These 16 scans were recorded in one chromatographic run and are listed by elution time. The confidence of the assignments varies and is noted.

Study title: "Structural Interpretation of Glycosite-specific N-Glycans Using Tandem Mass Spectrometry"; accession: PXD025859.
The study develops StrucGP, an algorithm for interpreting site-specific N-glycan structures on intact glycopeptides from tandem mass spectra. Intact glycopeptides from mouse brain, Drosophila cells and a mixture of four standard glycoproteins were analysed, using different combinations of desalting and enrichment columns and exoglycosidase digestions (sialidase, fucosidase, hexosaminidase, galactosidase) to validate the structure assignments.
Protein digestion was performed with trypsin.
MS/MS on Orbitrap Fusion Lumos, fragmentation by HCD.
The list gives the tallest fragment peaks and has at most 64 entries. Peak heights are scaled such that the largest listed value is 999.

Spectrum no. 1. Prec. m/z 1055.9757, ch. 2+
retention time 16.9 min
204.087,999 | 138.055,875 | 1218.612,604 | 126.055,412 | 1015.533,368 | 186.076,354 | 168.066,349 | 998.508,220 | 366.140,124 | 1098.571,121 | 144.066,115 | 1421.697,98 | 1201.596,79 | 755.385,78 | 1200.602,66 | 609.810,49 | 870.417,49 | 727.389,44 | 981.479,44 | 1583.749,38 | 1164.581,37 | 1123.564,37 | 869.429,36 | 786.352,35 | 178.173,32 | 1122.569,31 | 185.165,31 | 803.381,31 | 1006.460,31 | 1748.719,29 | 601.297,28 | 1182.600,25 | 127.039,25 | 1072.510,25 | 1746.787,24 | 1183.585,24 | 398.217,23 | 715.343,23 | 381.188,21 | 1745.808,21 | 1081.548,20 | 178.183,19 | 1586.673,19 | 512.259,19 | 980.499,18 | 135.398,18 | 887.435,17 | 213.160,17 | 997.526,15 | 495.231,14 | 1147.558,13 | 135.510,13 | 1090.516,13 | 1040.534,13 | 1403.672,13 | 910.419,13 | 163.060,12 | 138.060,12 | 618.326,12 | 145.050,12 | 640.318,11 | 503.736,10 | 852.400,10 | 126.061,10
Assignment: VIYQNHNK, glycosylated (about 1095 Da of glycan, composition uncertain), probability 90%
Peaks accounted for: 204.087 -> HexNAc, 138.055 -> HexNAc fragment, 1218.612 -> Y1, 1015.533 -> Y0, 186.076 -> HexNAc-H2O, 168.066 -> HexNAc-2H2O, 366.140 -> HexHexNAc, 144.066 -> HexNAc fragment, 1421.697 -> Y2, 755.385 -> b6, 609.810 -> Y1^2, 727.389 -> a6, 1583.749 -> Y3, 869.429 -> b7, 786.352 -> y6-NH3, 185.165 -> a2, 803.381 -> y6, 601.297 -> b5-NH3, 398.217 -> y3, 381.188 -> y3-NH3, 1745.808 -> Y4, 512.259 -> y4, 213.160 -> b2, 495.231 -> y4-NH3, 618.326 -> b5, 640.318 -> y5, 852.400 -> b7-NH3

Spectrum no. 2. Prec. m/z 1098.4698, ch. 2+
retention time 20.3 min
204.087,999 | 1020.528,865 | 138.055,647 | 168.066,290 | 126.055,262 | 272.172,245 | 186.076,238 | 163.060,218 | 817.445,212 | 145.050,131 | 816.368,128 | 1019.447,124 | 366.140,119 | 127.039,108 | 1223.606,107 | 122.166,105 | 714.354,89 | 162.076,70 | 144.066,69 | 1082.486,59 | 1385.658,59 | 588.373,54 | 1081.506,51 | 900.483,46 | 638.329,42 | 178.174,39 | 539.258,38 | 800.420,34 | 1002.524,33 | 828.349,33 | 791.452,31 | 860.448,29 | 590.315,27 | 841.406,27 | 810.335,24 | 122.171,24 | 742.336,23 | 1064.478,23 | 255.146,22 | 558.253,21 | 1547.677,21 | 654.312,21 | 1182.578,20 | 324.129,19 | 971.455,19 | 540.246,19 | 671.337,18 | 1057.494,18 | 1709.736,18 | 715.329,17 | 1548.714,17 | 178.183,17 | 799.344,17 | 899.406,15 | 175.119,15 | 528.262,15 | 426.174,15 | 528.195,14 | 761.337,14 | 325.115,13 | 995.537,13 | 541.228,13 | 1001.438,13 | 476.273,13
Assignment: NIN[+1378.4757]DTLK, probability 90%
Formula: C86H146N12O53
Peaks accounted for: 204.087 -> HexNAc, 1020.528 -> Y1, 138.055 -> HexNAc fragment, 168.066 -> HexNAc-2H2O, 186.076 -> HexNAc-H2O, 817.445 -> Y0, 366.140 -> HexHexNAc, 1223.606 -> Y2, 144.066 -> HexNAc fragment, 1385.658 -> Y3, 590.315 -> y5, 558.253 -> b5, 1547.677 -> Y4, 654.312 -> b6-NH3, 540.246 -> b5-H2O, 671.337 -> b6, 1709.736 -> Y5, 528.195 -> Hex2HexNAc, 541.228 -> b5-NH3, 476.273 -> y4

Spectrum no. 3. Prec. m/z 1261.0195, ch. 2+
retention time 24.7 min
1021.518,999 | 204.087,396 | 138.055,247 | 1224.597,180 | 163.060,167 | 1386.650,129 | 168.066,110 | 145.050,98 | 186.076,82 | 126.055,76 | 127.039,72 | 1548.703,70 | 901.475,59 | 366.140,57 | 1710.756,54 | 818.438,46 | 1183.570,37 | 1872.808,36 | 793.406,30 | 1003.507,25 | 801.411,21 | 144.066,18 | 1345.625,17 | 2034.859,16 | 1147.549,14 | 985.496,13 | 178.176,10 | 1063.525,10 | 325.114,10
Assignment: unknown

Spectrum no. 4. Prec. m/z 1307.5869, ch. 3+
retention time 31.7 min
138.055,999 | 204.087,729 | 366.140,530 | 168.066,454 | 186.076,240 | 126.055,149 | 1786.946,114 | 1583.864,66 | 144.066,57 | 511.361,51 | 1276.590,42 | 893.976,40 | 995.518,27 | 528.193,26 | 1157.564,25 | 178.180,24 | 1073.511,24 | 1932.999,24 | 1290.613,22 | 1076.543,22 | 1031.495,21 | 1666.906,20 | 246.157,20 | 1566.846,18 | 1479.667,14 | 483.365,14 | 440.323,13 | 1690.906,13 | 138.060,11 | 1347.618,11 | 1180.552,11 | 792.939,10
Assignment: unidentified

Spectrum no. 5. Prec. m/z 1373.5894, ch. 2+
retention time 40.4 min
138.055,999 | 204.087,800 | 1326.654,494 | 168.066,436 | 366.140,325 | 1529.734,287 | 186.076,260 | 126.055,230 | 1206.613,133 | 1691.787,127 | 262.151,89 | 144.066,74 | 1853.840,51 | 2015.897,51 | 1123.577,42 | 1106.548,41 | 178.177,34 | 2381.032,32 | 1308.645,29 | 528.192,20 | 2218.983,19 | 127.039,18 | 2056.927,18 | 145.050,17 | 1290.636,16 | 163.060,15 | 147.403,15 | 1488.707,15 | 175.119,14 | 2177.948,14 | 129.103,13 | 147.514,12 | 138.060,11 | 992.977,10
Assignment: LAYATIN[+1622.5816]DSR, probability 90%
Formula: C110H180N18O62
Peaks accounted for: 138.055 -> HexNAc fragment, 204.087 -> HexNAc, 1326.654 -> Y1, 168.066 -> HexNAc-2H2O, 366.140 -> HexHexNAc, 1529.734 -> Y2, 186.076 -> HexNAc-H2O, 1691.787 -> Y3, 262.151 -> y2, 144.066 -> HexNAc fragment, 1853.840 -> Y4, 2015.897 -> Y5, 1123.577 -> Y0, 528.192 -> Hex2HexNAc, 175.119 -> y1

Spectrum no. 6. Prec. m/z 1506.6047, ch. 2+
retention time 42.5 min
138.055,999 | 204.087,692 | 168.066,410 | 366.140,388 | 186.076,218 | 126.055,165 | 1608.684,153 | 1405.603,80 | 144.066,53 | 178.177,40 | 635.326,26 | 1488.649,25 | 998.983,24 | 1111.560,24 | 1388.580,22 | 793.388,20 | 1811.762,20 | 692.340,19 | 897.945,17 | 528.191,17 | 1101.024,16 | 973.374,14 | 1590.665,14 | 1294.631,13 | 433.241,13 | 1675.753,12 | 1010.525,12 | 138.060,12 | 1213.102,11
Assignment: DYGNYTC[+57.0215]VATNK plus an N-glycan near 1607 Da; its composition is open, probability 90%
Peaks accounted for: 138.055 -> HexNAc fragment, 204.087 -> HexNAc, 168.066 -> HexNAc-2H2O, 366.140 -> HexHexNAc, 186.076 -> HexNAc-H2O, 1608.684 -> Y1, 1405.603 -> Y0, 144.066 -> HexNAc fragment, 793.388 -> y7, 1811.762 -> Y2, 692.340 -> y6, 528.191 -> Hex2HexNAc, 973.374 -> b8, 433.241 -> y4

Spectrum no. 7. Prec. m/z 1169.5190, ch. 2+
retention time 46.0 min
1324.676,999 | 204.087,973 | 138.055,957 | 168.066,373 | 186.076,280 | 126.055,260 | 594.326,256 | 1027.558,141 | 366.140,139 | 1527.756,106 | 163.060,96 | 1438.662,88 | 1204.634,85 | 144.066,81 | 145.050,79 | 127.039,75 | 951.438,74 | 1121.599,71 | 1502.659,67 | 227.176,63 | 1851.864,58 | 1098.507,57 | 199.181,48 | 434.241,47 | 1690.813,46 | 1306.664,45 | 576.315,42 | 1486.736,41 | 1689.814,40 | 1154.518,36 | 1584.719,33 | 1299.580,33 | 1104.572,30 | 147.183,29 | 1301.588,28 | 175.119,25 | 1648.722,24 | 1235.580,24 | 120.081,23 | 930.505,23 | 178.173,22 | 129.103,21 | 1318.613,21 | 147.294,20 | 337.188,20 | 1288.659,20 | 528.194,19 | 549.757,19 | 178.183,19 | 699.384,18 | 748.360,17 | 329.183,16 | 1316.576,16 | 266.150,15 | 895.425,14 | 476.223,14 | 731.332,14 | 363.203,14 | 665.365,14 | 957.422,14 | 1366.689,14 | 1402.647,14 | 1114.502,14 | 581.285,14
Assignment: LLFPTN[+1216.4229]SSSR, probability 90%
Formula: C95H156N16O51
Peaks accounted for: 1324.676 -> Y1, 204.087 -> HexNAc, 138.055 -> HexNAc fragment, 168.066 -> HexNAc-2H2O, 186.076 -> HexNAc-H2O, 366.140 -> HexHexNAc, 1527.756 -> Y2, 144.066 -> HexNAc fragment, 1121.599 -> Y0, 227.176 -> b2, 1851.864 -> Y4, 199.181 -> a2, 1690.813 -> Y3 iso1, 1689.814 -> Y3, 175.119 -> y1, 120.081 -> imm F, 528.194 -> Hex2HexNAc, 748.360 -> y7, 895.425 -> y8, 731.332 -> y7-NH3

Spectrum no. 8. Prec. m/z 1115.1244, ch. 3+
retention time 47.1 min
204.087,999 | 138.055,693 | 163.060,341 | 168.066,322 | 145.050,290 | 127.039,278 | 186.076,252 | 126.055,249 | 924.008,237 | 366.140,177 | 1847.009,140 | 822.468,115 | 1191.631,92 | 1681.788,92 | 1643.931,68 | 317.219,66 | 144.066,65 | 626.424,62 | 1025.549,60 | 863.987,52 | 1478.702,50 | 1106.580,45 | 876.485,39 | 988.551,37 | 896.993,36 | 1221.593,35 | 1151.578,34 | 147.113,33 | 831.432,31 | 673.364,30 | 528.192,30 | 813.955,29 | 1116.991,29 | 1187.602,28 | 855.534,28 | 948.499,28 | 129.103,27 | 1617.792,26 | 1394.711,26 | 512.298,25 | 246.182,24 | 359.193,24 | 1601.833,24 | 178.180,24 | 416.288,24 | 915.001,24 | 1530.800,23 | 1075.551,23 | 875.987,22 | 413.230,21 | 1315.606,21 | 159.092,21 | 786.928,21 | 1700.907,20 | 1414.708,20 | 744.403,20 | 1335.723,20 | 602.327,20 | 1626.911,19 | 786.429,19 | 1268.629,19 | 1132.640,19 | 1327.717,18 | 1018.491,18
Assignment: SLWN[+1864.6342]M[+15.9949]SAANNNIK, probability 90%
Formula: C132H215N21O76S
Peaks accounted for: 204.087 -> HexNAc, 138.055 -> HexNAc fragment, 168.066 -> HexNAc-2H2O, 186.076 -> HexNAc-H2O, 366.140 -> HexHexNAc, 1681.788 -> Y1, 144.066 -> HexNAc fragment, 1478.702 -> Y0, 147.113 -> y1, 831.432 -> y8, 673.364 -> y6, 528.192 -> Hex2HexNAc, 129.103 -> y1-H2O, 159.092 -> imm W, 744.403 -> y7, 602.327 -> y5

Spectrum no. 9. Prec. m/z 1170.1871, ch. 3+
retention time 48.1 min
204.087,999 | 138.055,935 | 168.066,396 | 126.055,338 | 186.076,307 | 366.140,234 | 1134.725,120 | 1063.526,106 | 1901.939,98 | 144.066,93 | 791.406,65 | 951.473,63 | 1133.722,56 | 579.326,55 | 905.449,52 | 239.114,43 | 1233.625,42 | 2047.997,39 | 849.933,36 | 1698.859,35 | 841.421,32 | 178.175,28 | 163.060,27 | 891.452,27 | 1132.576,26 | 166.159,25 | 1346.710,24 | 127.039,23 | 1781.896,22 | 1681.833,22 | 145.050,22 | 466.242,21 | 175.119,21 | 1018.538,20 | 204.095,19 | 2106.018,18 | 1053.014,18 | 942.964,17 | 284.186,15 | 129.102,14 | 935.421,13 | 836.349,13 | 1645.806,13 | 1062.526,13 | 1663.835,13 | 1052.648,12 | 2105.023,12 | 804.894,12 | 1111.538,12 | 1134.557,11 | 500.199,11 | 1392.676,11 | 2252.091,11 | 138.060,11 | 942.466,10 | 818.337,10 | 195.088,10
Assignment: THNLTNLNPDLQYR plus an N-glycan near 1810 Da; its composition is open, probability 90%
Peaks accounted for: 204.087 -> HexNAc, 138.055 -> HexNAc fragment, 168.066 -> HexNAc-2H2O, 186.076 -> HexNAc-H2O, 366.140 -> HexHexNAc, 1901.939 -> Y1, 144.066 -> HexNAc fragment, 791.406 -> y6, 951.473 -> Y1^2, 579.326 -> y4, 905.449 -> y7, 239.114 -> b2, 1233.625 -> b11, 2047.997 -> Y1+Fuc, 849.933 -> Y0^2, 1698.859 -> Y0, 1132.576 -> y9, 1346.710 -> y11, 466.242 -> b4, 175.119 -> y1, 1018.538 -> y8, 2106.018 -> Y2 iso1, 1053.014 -> Y2^2, 2105.023 -> Y2

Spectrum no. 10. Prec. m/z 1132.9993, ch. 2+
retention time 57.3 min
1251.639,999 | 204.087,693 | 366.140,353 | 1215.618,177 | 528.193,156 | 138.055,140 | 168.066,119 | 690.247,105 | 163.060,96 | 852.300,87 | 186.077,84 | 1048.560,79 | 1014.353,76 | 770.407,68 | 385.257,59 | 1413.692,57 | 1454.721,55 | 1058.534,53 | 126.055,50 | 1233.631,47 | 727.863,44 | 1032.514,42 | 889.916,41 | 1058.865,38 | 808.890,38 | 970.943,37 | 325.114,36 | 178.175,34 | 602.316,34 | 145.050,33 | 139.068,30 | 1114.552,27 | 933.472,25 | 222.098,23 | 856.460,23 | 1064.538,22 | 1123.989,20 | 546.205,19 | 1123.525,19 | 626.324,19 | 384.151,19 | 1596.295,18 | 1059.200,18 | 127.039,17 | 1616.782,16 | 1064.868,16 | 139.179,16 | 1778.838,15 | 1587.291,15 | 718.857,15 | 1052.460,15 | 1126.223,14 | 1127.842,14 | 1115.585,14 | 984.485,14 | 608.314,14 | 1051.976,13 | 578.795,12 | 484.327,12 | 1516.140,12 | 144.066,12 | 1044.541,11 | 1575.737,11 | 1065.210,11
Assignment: N[+1216.4229]YTWVPIR, probability 90%
Formula: C96H149N15O47
Peaks accounted for: 1251.639 -> Y1, 204.087 -> HexNAc, 366.140 -> HexHexNAc, 528.193 -> Hex2HexNAc, 138.055 -> HexNAc fragment, 168.066 -> HexNAc-2H2O, 186.077 -> HexNAc-H2O, 1048.560 -> Y0, 385.257 -> y3, 1454.721 -> Y2, 727.863 -> Y2^2, 889.916 -> Y4^2, 808.890 -> Y3^2, 970.943 -> Y5^2, 626.324 -> Y1^2, 1616.782 -> Y3, 1778.838 -> Y4, 484.327 -> y4, 144.066 -> HexNAc fragment

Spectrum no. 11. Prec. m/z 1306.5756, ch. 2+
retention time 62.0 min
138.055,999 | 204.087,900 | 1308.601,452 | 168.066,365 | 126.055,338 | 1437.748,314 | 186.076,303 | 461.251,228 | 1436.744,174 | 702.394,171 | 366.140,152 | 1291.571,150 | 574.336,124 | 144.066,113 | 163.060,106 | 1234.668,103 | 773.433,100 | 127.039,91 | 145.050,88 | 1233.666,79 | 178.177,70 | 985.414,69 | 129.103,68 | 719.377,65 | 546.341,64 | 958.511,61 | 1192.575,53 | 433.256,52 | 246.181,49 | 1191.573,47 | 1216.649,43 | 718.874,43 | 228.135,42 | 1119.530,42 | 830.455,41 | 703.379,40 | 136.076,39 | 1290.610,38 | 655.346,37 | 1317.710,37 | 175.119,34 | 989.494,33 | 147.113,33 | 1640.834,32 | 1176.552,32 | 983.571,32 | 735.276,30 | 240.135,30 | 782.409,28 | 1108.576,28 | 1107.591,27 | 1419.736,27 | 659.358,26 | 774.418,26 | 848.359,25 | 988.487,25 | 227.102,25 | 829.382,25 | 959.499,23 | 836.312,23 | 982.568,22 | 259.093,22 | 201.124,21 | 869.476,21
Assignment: HN[+1378.4757]LTIFFDVK, probability 90%
Formula: C111H174N16O55
Peaks accounted for: 138.055 -> HexNAc fragment, 204.087 -> HexNAc, 168.066 -> HexNAc-2H2O, 186.076 -> HexNAc-H2O, 1436.744 -> Y1, 366.140 -> HexHexNAc, 144.066 -> HexNAc fragment, 1234.668 -> Y0 iso1, 1233.666 -> Y0, 129.103 -> y1-H2O, 719.377 -> Y1^2 iso1, 246.181 -> y2, 718.874 -> Y1^2, 228.135 -> int NL, 655.346 -> y5, 147.113 -> y1, 988.487 -> b8, 982.568 -> y8, 869.476 -> y7

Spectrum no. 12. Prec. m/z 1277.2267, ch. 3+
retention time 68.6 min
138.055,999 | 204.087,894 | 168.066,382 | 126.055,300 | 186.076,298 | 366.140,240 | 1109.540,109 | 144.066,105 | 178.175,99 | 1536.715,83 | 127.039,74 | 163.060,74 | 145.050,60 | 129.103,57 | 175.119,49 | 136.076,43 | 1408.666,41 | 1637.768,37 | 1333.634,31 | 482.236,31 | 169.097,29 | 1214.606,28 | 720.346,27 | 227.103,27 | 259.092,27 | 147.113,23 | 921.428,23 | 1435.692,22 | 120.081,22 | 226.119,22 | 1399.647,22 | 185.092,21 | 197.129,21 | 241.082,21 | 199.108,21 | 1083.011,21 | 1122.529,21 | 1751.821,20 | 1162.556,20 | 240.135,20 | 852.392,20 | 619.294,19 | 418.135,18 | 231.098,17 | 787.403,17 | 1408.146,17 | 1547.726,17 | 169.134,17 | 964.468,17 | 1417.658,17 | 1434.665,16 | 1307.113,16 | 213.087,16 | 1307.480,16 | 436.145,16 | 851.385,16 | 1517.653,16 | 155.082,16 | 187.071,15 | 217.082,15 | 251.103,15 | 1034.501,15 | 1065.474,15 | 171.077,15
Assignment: unassigned

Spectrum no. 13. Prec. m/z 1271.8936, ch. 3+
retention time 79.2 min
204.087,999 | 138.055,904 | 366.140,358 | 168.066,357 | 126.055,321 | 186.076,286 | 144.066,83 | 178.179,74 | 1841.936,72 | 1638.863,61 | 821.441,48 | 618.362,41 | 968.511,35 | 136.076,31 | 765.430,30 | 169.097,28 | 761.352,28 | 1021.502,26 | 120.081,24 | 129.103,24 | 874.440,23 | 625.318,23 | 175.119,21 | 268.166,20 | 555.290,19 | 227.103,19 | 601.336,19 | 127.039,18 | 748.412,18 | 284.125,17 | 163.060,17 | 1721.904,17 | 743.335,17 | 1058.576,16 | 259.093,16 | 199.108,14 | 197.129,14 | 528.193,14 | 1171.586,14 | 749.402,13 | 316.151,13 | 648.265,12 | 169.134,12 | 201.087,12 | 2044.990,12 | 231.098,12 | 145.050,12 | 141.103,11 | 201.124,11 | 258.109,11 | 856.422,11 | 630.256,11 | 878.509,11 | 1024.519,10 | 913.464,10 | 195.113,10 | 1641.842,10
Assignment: MTQESALIFPFLNK with an N-glycan of about 2175 Da, composition not settled, probability 90%
Peaks accounted for: 204.087 -> HexNAc, 138.055 -> HexNAc fragment, 366.140 -> HexHexNAc, 168.066 -> HexNAc-2H2O, 186.076 -> HexNAc-H2O, 144.066 -> HexNAc fragment, 1841.936 -> Y1, 1638.863 -> Y0, 618.362 -> y5, 765.430 -> y6, 761.352 -> b7, 1021.502 -> b9, 120.081 -> imm F, 129.103 -> y1-H2O, 874.440 -> b8, 601.336 -> y5-NH3, 748.412 -> y6-NH3, 743.335 -> b7-H2O, 528.193 -> Hex2HexNAc, 648.265 -> b6, 258.109 -> int QE, 856.422 -> b8-H2O, 630.256 -> b6-H2O, 878.509 -> y7

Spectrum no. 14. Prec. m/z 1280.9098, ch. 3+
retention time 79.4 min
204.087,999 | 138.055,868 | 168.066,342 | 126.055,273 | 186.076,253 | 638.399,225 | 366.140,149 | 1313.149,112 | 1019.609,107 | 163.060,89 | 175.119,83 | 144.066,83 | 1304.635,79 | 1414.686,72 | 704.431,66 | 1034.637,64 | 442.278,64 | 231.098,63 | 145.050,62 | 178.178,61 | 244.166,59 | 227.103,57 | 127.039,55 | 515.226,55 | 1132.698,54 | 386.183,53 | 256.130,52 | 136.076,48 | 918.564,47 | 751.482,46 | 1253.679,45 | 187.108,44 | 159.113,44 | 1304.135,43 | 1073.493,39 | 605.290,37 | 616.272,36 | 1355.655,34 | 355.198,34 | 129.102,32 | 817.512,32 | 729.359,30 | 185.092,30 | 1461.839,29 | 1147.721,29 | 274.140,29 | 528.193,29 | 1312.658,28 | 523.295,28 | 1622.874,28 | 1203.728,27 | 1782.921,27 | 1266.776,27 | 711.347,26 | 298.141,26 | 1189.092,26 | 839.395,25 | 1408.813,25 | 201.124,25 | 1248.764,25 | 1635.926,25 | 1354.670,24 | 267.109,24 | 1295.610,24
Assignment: no confident match

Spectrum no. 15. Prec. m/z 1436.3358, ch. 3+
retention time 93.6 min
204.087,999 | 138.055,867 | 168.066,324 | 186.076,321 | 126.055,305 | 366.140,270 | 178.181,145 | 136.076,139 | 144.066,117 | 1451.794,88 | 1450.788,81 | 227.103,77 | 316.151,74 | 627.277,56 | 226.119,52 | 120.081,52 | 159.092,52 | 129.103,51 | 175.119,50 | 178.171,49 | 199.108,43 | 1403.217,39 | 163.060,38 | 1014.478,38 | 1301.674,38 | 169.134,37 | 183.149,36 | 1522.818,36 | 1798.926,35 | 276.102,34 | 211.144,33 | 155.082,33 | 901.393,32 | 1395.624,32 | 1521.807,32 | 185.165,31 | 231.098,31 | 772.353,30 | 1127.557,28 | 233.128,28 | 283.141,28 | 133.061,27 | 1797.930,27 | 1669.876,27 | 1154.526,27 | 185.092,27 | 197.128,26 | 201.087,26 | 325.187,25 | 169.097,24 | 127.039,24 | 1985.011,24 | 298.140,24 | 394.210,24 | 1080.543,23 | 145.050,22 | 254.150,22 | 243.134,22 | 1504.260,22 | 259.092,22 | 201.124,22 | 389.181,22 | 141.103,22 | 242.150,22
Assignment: unassigned

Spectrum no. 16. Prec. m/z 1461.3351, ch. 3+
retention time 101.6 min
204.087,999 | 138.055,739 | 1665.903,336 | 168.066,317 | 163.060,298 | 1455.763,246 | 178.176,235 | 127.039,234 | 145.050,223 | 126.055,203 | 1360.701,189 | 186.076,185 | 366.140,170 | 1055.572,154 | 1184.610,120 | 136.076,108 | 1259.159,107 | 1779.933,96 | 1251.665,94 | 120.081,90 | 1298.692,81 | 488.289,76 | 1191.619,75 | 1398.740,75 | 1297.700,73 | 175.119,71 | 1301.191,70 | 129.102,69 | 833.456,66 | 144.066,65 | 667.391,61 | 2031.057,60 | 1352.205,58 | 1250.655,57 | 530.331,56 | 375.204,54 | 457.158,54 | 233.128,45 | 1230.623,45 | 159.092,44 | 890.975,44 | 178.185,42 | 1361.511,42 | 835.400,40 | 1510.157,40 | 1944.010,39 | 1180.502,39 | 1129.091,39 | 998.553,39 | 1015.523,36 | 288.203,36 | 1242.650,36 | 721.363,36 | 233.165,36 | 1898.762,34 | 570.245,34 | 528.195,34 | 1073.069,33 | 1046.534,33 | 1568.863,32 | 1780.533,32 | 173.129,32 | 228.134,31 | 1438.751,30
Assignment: FLNLSYNPIGTIEGSMLHELLR plus an N-glycan near 1865 Da; its composition is open, probability 90%
Peaks accounted for: 204.087 -> HexNAc, 138.055 -> HexNAc fragment, 1665.903 -> y15, 168.066 -> HexNAc-2H2O, 1455.763 -> y13, 1360.701 -> Y1^2, 186.076 -> HexNAc-H2O, 366.140 -> HexHexNAc, 1055.572 -> y9, 1184.610 -> y10, 136.076 -> imm Y, 1259.159 -> Y0^2, 1779.933 -> y16, 120.081 -> imm F, 488.289 -> b4, 1398.740 -> y12, 1297.700 -> y11, 175.119 -> y1, 833.456 -> y15^2, 144.066 -> HexNAc fragment, 667.391 -> y5, 530.331 -> y4, 375.204 -> b3, 835.400 -> b7-NH3, 1129.091 -> y20^2, 998.553 -> y8, 1015.523 -> y18^2, 288.203 -> y2, 721.363 -> b6-NH3, 233.165 -> a2, 528.195 -> Hex2HexNAc, 1568.863 -> y14, 228.134 -> int LN, 1438.751 -> y13-NH3